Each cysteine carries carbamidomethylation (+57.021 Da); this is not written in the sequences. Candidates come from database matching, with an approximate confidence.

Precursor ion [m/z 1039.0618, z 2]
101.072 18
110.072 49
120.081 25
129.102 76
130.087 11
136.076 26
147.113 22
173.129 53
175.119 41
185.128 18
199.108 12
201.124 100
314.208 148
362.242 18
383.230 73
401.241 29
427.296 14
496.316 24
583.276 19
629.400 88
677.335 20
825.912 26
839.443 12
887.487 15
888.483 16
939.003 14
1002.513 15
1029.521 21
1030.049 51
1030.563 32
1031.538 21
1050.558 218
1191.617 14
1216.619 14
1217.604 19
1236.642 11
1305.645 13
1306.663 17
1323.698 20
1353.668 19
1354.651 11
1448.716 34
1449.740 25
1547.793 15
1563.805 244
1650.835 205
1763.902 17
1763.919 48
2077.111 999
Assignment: SILLPTESSVPAGNVQAEVR(+10) [highly likely, 90%]
Modified residues: a heavy SILAC label on R20
Precursor error: -0.0 ppm
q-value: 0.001
From protein: Ligand dependent nuclear receptor corepressor (LCOR, A0A8V0ZG35)
Position in protein: 861-880
Organism: Gallus gallus
Order not fixed by the main ion series: S1-I2, P5-E7, S9-V10, P11-V19
Labelled peaks: immonium Q 101.072, a2 173.129, y1 185.128, b2 201.124, b3 314.208, b4 427.296, y16^2+ 825.912, y18^2+ 939.003, p-H2O^2+ 1030.049, p-NH3^2+ 1030.563, y10 1050.558, y12 1236.642, y13-NH3 1306.663, y13 1323.698, y16 1650.835, y17 1763.919, p 2077.111

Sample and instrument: The sample was obtained from Gallus gallus. Experimental condition: material: mitotic chromosome scaffold; silac mix: SMC2 on versus SMC2 off. Protease for the digest: trypsin. What were the spectra measured on? LTQ Orbitrap Velos.